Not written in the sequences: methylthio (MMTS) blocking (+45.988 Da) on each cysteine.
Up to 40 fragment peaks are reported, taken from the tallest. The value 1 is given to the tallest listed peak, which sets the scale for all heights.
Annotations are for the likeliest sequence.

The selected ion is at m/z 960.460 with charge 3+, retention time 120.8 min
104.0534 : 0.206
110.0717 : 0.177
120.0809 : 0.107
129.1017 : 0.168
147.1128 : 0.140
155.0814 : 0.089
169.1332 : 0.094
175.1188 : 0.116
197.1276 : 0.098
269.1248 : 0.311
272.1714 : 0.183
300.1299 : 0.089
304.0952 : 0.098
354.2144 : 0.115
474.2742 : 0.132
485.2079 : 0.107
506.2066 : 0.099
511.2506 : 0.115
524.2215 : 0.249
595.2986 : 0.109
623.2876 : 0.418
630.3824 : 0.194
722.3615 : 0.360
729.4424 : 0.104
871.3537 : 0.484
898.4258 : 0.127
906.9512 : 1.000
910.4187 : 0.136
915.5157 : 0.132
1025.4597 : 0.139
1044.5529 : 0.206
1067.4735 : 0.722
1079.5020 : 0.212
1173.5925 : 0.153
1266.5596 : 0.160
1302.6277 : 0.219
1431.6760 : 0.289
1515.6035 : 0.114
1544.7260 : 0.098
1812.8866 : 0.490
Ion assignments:
147.1128 → y1
474.2742 → y4
630.3824 → y5
729.4424 → y6
915.5157 → y7
1044.5529 → y8
1173.5925 → y9
1302.6277 → y10
1431.6760 → y11
1812.8866 → y15
906.9512 → y15^2+
1079.5020 → y18^2+
300.1299 → b3
524.2215 → b5
623.2876 → b6
722.3615 → b7
871.3537 → b8
1067.4735 → b10
129.1017 → y1-H2O
898.4258 → y15-NH3^2+
506.2066 → b5-H2O
155.0814 → internal PG
169.1332 → internal PV-CO
197.1276 → internal PV
269.1248 → internal PGN
511.2506 → internal PGNLE
104.0534 → M immonium
110.0717 → H immonium
Ranked matches:
* NNASHVVCPVPGNLEEEEWVRPVMK	99%
Modifications: only the fixed ones
Molecular formula: C124H195N35O38S3
Monoisotopic mass: 2878.3564 Da
Cleavages seen: 15 of 24
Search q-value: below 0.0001
Source protein: SWI/SNF related BAF chromatin remodeling complex subunit C2 (SMARCC2, A0A8V1A2V3)
Position in protein: 172-196
Species: Gallus gallus

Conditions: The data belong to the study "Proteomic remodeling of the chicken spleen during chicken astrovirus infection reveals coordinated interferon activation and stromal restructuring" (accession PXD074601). Sample: Gallus gallus. Conditions of this sample: strain: specific-pathogen-free White Leghorn; material: spleen; time: 4 days post-infection. The digesting enzyme was trypsin. The instrument was Q Exactive.